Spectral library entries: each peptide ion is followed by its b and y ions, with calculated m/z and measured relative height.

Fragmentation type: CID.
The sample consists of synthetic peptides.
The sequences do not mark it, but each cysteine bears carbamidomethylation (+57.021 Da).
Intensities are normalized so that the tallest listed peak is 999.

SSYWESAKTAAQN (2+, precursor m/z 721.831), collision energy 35
261.119;94(y2) 332.156;149(y3)
338.135;25(b3) 403.194;48(y4)
460.228;13(y9^2) 470.214;34(b8^2)
504.241;216(y5) 524.214;127(b4)
553.267;64(y10^2) 556.256;24(b10^2)
591.775;204(b11^2) 632.336;440(y6)
634.799;309(y11^2) 653.257;214(b5)
655.804;999(b12^2) 678.315;37(y12^2)
703.373;360(y7) 740.289;71(b6)
790.405;516(y8) 811.326;276(b7)
919.448;307(y9) 939.421;132(b8)
1040.468;95(b9) 1105.527;163(y10)
1111.505;528(b10) 1182.543;490(b11)
1310.601;88(b12)

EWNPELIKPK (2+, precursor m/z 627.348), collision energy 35
244.166;160(y2) 316.129;122(b2)
364.239;2(y6^2) 372.261;220(y3)
412.766;155(y7^2) 430.172;71(b3)
469.787;197(y8^2) 485.345;100(y4)
505.769;3(b8^2) 527.225;18(b4)
554.295;14(b9^2) 562.827;172(y9^2)
598.429;118(y5) 656.267;12(b5)
727.471;42(y6) 769.352;37(b6)
824.524;999(y7) 882.436;116(b7)
938.567;360(y8) 1010.531;19(b8)
1107.583;13(b9) 1124.646;2(y9)

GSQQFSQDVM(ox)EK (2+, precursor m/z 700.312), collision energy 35
273.119;26(b3) 276.155;50(y2)
383.176;54(y6^2) 401.178;98(b4)
423.191;467(y3) 426.692;8(y7^2)
500.226;24(y8^2) 522.259;141(y4)
548.246;338(b5) 564.255;44(y9^2)
628.285;218(y10^2) 635.278;84(b6)
637.286;367(y5) 763.337;106(b7)
765.345;221(y6) 852.377;999(y7)
878.364;78(b8) 977.432;282(b9)
999.445;560(y8) 1124.468;95(b10)
1127.504;207(y9) 1253.510;84(b11)
1255.562;5(y10)

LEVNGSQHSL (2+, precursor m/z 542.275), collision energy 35
219.134;32(y2) 243.134;799(b2)
286.145;1(y5^2) 342.202;173(b3)
356.193;79(y3) 371.678;18(y7^2)
421.212;238(y8^2) 433.212;25(b8^2)
456.245;103(b4) 476.728;226(b9^2)
484.251;92(y4) 485.733;85(y9^2)
513.267;43(b5) 571.283;120(y5)
600.299;18(b6) 628.305;370(y6)
728.357;32(b7) 742.348;674(y7)
841.416;999(y8) 865.416;40(b8)
952.448;17(b9) 970.459;43(y9)